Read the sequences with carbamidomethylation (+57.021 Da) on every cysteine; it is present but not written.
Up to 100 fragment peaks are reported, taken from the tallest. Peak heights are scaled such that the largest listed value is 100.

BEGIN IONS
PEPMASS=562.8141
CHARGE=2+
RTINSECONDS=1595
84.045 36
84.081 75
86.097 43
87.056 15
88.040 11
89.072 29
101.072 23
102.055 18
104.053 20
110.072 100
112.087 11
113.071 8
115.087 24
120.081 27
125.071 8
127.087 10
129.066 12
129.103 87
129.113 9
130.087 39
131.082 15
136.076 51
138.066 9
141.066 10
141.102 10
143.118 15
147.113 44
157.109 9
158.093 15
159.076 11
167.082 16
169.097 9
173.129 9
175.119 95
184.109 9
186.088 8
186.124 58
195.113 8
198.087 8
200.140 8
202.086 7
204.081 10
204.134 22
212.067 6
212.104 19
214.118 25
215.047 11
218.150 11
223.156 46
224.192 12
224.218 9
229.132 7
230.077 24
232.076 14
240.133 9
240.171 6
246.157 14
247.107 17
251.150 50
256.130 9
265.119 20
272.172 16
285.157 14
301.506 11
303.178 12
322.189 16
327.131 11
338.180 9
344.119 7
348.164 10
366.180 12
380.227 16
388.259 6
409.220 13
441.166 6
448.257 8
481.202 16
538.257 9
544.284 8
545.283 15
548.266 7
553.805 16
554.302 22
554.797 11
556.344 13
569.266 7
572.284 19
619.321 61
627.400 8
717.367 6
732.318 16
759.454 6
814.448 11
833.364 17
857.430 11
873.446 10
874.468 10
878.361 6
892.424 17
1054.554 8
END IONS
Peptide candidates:
  HLDDVLTRR	fairly high, 90%
Modified residues: none; Molecular formula: C47H81N17O15; Calculated mass: 1123.6098 Da; Error: +3.4 ppm; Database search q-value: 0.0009; Protein: Glycerol-3-phosphate dehydrogenase/oxidase (OGH68_21795, A0ABY6ICY5); Organism: Streptomyces peucetius; Neutral mass: 1123.614 Da; Order not shown by the fragments: H1-L2, V5-R8
Fragment ions: {"110.072": "immonium H", "175.119": "y1+", "251.150": "b2+", "223.156": "a2+", "86.097": "immonium L/I", "554.302": "prec-NH3++", "481.202": "b4+", "553.805": "prec-H2O++", "380.227": "y6++", "158.093": "y1-NH3+", "366.180": "b3+", "112.087": "immonium R-NH3", "88.040": "immonium D", "857.430": "y7-NH3+", "874.468": "y7+", "348.164": "b3-H2O+", "129.113": "immonium R", "157.109": "y1-H2O+", "338.180": "a3+", "627.400": "y5-NH3+", "759.454": "y6+"}

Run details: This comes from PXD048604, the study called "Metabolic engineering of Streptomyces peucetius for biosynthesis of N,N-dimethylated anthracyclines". Material from Streptomyces peucetius subsp. caesius was analysed. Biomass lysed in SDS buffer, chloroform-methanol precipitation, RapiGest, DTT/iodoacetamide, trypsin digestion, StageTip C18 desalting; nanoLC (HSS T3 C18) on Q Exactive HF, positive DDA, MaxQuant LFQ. enzyme=trypsin. Spectra were acquired by HCD fragmentation; the instrument was Q Exactive HF.